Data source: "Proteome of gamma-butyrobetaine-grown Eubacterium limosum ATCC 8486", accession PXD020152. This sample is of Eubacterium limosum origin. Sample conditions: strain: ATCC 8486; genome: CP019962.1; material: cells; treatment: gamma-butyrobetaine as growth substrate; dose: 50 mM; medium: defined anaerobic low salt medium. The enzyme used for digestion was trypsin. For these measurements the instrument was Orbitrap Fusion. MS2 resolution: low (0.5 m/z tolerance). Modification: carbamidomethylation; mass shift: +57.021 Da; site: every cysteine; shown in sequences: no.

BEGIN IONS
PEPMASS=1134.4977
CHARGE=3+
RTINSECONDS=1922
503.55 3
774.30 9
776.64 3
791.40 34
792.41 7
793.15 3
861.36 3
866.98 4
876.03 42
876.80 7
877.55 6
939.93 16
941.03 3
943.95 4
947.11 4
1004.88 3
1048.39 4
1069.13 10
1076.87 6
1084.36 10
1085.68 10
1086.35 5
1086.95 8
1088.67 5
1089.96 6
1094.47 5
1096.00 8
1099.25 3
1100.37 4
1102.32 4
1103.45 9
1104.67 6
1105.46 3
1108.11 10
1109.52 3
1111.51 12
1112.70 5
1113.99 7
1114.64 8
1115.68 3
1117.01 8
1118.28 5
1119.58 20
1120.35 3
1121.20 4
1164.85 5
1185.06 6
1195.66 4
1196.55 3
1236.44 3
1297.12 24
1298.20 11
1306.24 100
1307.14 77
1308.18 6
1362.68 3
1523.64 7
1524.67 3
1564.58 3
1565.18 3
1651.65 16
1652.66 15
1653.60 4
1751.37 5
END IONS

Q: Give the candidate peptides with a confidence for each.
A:
1. QYQEEIPFETEEQPTDELM(+15.99)TGEEEEVQK 0.99

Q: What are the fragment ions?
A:
1048.39,y9
1195.66,y10
876.03,y15++
939.93,y16++
1069.13,y18++
1119.58,y19++
1306.24,y22++
1362.68,y23++
791.40,b6
1523.64,b12
1651.65,b13
1297.12,y22-H2O++
774.30,b6-NH3
792.41,b6 isotope
1196.55,y10 isotope
1524.67,b12 isotope
1652.66,b13 isotope